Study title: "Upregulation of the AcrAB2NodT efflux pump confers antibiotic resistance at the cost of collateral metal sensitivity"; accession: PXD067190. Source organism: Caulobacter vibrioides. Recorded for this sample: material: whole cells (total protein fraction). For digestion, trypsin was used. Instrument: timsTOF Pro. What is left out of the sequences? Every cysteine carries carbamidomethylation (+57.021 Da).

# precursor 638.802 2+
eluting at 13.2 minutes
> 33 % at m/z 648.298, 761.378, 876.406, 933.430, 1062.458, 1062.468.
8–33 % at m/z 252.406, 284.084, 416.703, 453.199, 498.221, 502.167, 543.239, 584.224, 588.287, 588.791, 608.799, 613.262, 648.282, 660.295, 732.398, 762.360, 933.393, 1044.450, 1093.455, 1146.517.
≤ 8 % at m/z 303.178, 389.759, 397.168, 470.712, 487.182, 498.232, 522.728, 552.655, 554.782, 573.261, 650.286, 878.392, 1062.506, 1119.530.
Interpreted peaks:
498.221  b5-18
588.287  y10^2
648.298  y5
761.378  y6
933.430  y8
Likeliest peptide: TELDGLPM(ox)QEK
P(correct): 0.80
Lower-ranked matches: TLEDGLPM(ox)QEK, 0.10
These differ by one swap of neighbours.
Measured neutral mass: 1275.589 Da